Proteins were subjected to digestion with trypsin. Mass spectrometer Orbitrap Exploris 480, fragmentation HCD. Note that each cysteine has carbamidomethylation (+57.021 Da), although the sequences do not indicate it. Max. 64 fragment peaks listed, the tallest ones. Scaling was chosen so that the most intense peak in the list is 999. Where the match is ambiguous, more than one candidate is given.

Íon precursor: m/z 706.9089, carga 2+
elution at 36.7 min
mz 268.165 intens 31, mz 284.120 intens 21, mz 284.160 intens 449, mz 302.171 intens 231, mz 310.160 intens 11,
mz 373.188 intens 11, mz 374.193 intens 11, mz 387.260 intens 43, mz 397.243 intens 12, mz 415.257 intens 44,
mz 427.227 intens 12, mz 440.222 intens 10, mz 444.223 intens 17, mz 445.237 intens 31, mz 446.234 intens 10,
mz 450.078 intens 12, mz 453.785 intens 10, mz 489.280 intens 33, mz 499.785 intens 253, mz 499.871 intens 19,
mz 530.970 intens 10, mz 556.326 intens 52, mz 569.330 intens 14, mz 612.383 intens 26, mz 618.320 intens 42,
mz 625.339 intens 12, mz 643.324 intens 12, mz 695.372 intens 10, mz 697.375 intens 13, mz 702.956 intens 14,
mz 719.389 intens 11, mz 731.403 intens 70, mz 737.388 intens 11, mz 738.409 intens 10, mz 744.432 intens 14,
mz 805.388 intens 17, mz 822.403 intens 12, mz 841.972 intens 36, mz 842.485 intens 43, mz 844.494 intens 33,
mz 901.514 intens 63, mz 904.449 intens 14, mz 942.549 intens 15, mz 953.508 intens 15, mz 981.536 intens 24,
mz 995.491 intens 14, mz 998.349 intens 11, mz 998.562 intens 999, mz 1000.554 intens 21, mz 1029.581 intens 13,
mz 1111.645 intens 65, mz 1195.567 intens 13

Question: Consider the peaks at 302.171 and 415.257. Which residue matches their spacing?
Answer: Observed 113.086, residue mass 113.084, matched to leucine or isoleucine (L/I).

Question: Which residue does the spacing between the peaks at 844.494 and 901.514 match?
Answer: That is a gap of 57.020, so it matches glycine (G) (residue mass 57.021).

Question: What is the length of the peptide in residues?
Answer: 13 residues in total.

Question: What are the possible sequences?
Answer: TSLLPGLLENLSR (prob. 99%)

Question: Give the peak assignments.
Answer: 268.165 (int LPG), 284.160 (b3-H2O), 302.171 (b3), 387.260 (a4), 397.243 (b4-H2O), 415.257 (b4), 489.280 (y4), 499.785 (y9 2+), 556.326 (y10 2+), 569.330 (b6), 618.320 (y5), 731.403 (y6), 844.494 (y7), 901.514 (y8), 981.536 (y9-NH3), 998.562 (y9), 1111.645 (y10)

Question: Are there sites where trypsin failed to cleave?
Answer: Zero missed sites.

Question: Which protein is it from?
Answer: Phenylalanine--tRNA ligase beta subunit (pheT, A0A7Y4MQ51), residues 559 to 571.

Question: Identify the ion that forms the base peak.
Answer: The signal at m/z 998.562 corresponds to y9, namely the last 9 residues (PGLLENLSR), charge 1+.

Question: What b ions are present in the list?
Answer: b3, b4 and b6.